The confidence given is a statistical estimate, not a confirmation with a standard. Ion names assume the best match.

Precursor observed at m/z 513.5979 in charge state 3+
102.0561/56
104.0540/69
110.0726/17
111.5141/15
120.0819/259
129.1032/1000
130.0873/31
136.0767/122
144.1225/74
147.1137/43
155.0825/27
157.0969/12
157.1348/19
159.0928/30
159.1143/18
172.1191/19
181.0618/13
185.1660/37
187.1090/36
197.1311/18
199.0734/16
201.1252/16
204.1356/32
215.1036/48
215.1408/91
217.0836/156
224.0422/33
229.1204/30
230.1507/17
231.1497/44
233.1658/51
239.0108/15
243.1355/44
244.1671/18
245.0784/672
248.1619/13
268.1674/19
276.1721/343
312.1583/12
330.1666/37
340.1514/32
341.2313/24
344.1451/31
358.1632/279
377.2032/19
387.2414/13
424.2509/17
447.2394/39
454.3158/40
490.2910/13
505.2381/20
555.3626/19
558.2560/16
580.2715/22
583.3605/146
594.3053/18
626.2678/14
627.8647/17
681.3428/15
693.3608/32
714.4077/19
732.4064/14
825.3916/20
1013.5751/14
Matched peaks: y(1)-H2O+ 129.10 | imm F 120.08 | b(5)+ 583.36 | imm M 104.05 | imm E 102.06 | y(1)+ 147.11 | b(4)+ 454.32 | y(4)+ 447.24 | y(2)-NH3+ 187.11 | y(2)+ 204.14 | y(1)-NH3+ 130.09 | imm W 159.09 | b(3)+ 341.23 | y(8)+ 825.39 | b(7)-H2O++ 377.20 | b(6)+ 714.41 | a(5)+ 555.36 | y(5)+ 594.31 | y(6)+ 681.34
Peptide call: RLAIEMGSSFGWGK
How sure: 99%
Molecular formula: C69H107N19O19S; Calculated monoisotopic mass: 1537.7711 Da; Precursor mass error: +0.5 ppm; Share of listed intensity explained: 42%; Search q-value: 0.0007; From protein: Transketolase (tkt, P45694); Location: 610-623; Protein's organism: Bacillus subtilis; Neutral mass: 1537.772 Da

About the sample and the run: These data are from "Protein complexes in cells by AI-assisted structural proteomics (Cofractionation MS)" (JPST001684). The sample comes from Bacillus subtilis subsp. subtilis str. 168. Sample details: strain: 168. Digestion was done with trypsin. The instrument was Q Exactive.